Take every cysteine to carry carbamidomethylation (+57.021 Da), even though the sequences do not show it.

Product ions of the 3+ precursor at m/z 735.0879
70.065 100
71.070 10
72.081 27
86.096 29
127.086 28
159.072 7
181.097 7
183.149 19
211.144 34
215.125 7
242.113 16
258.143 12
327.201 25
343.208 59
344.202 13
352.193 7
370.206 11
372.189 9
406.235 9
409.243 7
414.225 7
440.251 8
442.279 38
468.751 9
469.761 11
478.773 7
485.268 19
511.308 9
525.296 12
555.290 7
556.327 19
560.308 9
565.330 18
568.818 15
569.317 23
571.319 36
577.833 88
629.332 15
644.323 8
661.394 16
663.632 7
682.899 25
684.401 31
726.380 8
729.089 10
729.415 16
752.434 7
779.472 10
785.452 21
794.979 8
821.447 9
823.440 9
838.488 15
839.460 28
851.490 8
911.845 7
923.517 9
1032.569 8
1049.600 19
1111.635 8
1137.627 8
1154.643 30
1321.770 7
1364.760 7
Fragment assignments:
70.065 Imm-P
577.833 y10^2
343.208 y3
442.279 y4
571.319 y5
211.144 internal-PI
684.401 y6
1154.643 y10
86.096 Imm-L/I
839.460 b9
72.081 Imm-V
327.201 internal-VNL
682.899 y12^2
569.317 y10-NH3^2
785.452 y7
1049.600 b11
183.149 internal-PI-CO
485.268 b5
242.113 internal-SGP
729.415 p-NH3^3
629.332 b7
568.818 y10-H2O^2
258.143 b3
370.206 internal-PTK[+43.0058]
729.089 p-H2O^3
71.070 Imm-P 13C
372.189 b4
821.447 b9-H2O
1137.627 y10-NH3
1032.569 b11-NH3
726.380 b8
851.490 y16-NH3^2
478.773 y8^2
409.243 internal-PLPT
Likeliest peptide: TGVNLSGPIPLPTK[+43.0058]TLEVPAR
Conf.: probable, 90%
Elemental formula: C98H167N27O30
Calculated mass: 2202.2372 Da
Mass error: +2.1 ppm
Share of listed intensity explained: 73%
Backbone bonds with an ion: 13 of 20
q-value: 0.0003
Source protein: Small ribosomal subunit protein uS10 (rps10P, I3R1H4)
Position in protein: 30-50
Order taken from the database: T1-V3, S6-G7, P10-L11, P12-T13, P19-R21

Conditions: The material is from Haloferax mediterranei ATCC 33500. Peptides were produced with trypsin as the protease. Ions fragmented via CID.